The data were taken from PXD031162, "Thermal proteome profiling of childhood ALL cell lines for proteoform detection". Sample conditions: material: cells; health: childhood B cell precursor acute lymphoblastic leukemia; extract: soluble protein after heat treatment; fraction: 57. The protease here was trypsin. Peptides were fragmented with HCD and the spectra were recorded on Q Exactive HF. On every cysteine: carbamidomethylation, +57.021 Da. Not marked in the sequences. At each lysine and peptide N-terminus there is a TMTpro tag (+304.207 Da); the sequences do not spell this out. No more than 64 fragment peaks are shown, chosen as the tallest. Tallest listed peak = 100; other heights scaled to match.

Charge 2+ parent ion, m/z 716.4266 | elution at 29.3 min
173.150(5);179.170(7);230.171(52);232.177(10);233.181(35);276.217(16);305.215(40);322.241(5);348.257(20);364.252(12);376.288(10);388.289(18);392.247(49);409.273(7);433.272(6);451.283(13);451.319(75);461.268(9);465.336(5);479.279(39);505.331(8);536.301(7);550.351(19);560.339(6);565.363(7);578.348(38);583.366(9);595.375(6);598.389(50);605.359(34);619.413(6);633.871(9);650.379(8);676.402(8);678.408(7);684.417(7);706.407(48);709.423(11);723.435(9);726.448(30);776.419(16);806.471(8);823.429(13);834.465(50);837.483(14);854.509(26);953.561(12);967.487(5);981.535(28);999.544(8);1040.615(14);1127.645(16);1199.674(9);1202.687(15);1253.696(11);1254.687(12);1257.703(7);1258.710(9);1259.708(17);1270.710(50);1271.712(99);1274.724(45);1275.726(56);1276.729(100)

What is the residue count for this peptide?
7 residues in total.

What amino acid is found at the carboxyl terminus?
K (lysine).

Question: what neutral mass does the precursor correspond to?
Subtract 1.00728 from the m/z and multiply the result by 2: 1430.839 Da.

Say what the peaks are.
451.319 y1; 598.389 y2; 726.448 y3; 854.509 y4; 1040.615 y6; 392.247 b1; 479.279 b2; 578.348 b3; 706.407 b4; 834.465 b5; 981.535 b6; 709.423 y3-NH3; 837.483 y4-NH3; 461.268 b2-H2O; 560.339 b3-H2O; 364.252 a1; 451.283 a2; 550.351 a3; 678.408 a4; 806.471 a5; 305.215 whole tag

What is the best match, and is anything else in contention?
1) SSVQQFK: 99%

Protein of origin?
Ubiquilin-1 (UBQLN1, Q9UMX0), residues 56 to 62 (not unique: other genes encoding it, 1).

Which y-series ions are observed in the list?
y1, y2, y3, y4 and y6.